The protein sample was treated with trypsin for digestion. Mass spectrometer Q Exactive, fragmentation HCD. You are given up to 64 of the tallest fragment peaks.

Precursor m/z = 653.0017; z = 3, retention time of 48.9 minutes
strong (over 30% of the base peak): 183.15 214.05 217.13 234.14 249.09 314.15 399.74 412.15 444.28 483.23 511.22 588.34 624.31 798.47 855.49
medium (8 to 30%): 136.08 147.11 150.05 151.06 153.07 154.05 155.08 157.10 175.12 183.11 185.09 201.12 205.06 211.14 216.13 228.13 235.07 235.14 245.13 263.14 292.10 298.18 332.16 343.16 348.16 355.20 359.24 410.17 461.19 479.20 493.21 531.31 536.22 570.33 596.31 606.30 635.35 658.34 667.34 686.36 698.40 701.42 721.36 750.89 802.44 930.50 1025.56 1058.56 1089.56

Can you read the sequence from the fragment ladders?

The uncharged mass of the precursor at m/z 653.0017 (3+) is 1955.983 Da.

We read the y series from the C-terminus, starting from water plus a proton (19.018):
y1 147.11: +128.09 = K
y2 234.14: +87.03 = S
y4 444.28: +210.14 = a gap that could be L/I + P
y5 531.31: +87.03 = S
y6 588.34: +57.03 = G
y7 701.42: +113.08 = L/I
y8 798.47: +97.05 = P
y9 855.49: +57.02 = G
y11 1089.56: +234.07 = a gap that could be M(+15.99) + S
Difference between MH+ and the last y ion: 867.43 = an open gap

Reading from the N-terminal end, the b series starts at a proton (1.007):
b2 249.09: +248.08 = a gap that could be M(+15.99) + T
b3 412.15: +163.06 = Y
b4 511.22: +99.07 = V
b5 624.31: +113.09 = L/I
b6 721.36: +97.05 = P

Between the cleavages of b 721.36 and y 1089.56, by the precursor mass: 147.08 = F

Reading, N- to C-terminus: <248.08>YVLPF<234.07>GPLGS<210.14>SK (unresolved stretches are given as masses). I and L are not distinguished.

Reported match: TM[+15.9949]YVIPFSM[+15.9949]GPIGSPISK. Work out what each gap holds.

The gap of 248.08 is TM[+15.9949], calculated 248.083.
The gap of 234.07 is SM[+15.9949], calculated 234.067.
The gap of 210.14 is PI, calculated 210.137.
Its calculated mass is 1955.974 Da, and the precursor gives 1955.983.

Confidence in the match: almost certain
Ions assigned:
- 588.34: y6
- 249.09: b2
- 855.49: y9
- 511.22: b4
- 444.28: y4
- 412.15: b3
- 234.14: y2
- 798.47: y8
- 624.31: b5
- 183.15: int IP-CO
- 314.15: int PFS-H2O
- 217.13: int PF-CO
- 483.23: a4
- 399.74: y8 2+
- 701.42: y7
- 136.08: imm(Y)
- 263.14: int YV
- 667.34: y13 2+
- 245.13: int PF
- 235.14: int YV-CO
- 155.08: int GP
- 211.14: int IP
- 235.07: int SM[+15.9949]
- 531.31: y5
- 147.11: y1
- 410.17: int M[+15.9949]YV
- 332.16: int PFS
- 596.31: a5
- 1089.56: y11
- 216.13: y2-H2O
- 205.06: int M[+15.9949]G
- 606.30: b5-H2O
- 201.12: int IS
- 298.18: int SPI
- 355.20: int PIGS
- 185.09: b2-CH4SO
- 536.22: int PFSM[+15.9949]G
- 493.21: b4-H2O
- 1025.56: y11-CH4SO
- 658.34: y13-H2O 2+
- 292.10: int SM[+15.9949]G
- 570.33: y6-H2O
- 479.20: int PFSM[+15.9949]
- 721.36: b6
- 635.35: y13-CH4SO 2+
- 183.11: int IS-H2O
- 348.16: b3-CH4SO